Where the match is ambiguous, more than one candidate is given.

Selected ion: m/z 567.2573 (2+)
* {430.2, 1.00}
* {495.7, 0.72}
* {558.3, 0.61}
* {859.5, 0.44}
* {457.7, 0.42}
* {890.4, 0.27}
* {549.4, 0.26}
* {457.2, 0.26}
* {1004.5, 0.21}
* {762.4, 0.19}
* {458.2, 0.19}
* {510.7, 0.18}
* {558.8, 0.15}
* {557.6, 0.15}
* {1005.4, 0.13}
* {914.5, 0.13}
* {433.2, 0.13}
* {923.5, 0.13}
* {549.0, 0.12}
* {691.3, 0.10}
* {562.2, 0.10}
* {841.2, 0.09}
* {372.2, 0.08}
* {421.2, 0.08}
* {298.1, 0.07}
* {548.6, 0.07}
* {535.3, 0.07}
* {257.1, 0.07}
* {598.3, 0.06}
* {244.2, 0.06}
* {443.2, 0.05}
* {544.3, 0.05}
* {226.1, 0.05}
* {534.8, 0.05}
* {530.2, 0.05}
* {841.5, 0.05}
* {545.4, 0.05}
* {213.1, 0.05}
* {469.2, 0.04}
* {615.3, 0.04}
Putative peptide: [Formyl]-DMPAEETGKK 85%
Formula: C46H76N12O19S
Precursor mass error: -6.2 ppm
Backbone bonds with an ion: 6 of 9
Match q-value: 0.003
From protein: Tr-type G domain-containing protein (AB1Y20_019518, A0AB34JRC3)
Location: 467-476
Order not fixed by the main ion series: T7-K10
Interpreted peaks:
433.2: y4
562.2: y5
691.3: y6
762.4: y7
859.5: y8
430.2: y8^2
495.7: y9^2
372.2: b3
443.2: b4
841.5: y8-H2O
257.1: b2-H2O
841.2: b8-H2O
558.3: prec-H2O^2

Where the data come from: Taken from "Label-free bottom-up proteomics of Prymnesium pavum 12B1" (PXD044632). The sample material stems from Prymnesium parvum. Conditions of this sample: strain: 12B1; material: lyophilized cell pellet; extract: tryptic peptides (urea/SDS lysate). Digestion: trypsin. Data were collected with CID fragmentation on Orbitrap Fusion. The fragment scans are low resolution (about ±0.5 m/z).